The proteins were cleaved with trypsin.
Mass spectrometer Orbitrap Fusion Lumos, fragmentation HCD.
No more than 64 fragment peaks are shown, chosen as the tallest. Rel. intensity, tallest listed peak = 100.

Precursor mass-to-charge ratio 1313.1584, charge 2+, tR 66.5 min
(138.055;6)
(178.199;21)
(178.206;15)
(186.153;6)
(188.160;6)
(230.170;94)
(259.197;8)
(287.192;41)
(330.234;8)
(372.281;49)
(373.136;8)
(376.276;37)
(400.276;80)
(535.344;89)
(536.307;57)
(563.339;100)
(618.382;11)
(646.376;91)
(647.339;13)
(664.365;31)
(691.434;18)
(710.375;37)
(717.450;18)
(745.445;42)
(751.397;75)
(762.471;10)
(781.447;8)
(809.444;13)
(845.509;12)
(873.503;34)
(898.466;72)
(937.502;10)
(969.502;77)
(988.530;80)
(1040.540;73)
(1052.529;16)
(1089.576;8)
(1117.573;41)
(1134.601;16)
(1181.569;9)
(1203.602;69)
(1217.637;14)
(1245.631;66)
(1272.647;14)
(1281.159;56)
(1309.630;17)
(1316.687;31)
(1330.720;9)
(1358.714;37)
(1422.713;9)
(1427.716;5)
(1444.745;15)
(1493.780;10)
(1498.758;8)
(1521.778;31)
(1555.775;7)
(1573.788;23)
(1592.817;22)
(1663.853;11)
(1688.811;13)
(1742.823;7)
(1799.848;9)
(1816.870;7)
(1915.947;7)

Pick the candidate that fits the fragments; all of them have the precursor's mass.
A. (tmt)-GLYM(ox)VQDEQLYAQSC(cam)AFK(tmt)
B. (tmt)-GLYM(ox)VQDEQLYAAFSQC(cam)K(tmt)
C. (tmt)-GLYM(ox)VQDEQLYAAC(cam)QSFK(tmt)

The answer is B.

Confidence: 99%
Fragment annotation: b3 at 563.339; tag ion at 230.170; b4-CH4SO at 646.376; a3 at 535.344; b7-CH4SO at 988.530; b2 at 400.276; y6 at 969.502; y4 at 751.397; y7 at 1040.540; y5 at 898.466; y8 at 1203.602; b9-CH4SO at 1245.631; y2 at 536.307; parent-CH4SO^2 at 1281.159; a2 at 372.281; b5-CH4SO at 745.445; b8-CH4SO at 1117.573; b1 at 287.192; b10-CH4SO at 1358.714; y1 at 376.276; b4 at 710.375; b6-CH4SO at 873.503; y9 at 1316.687; y3 at 664.365; b11-CH4SO at 1521.778; y11 at 1573.788; b12-CH4SO at 1592.817; b9 at 1309.630; b7 at 1052.529; y10 at 1444.745; y3-NH3 at 647.339; b5 at 809.444; y12 at 1688.811; b13-CH4SO at 1663.853; b6 at 937.502; b8 at 1181.569; y13-NH3 at 1799.848; b10 at 1422.713; a5 at 781.447; int. QDE at 373.136; a1 at 259.197; y13 at 1816.870; y11-H2O at 1555.775; y14 at 1915.947; y10-NH3 at 1427.716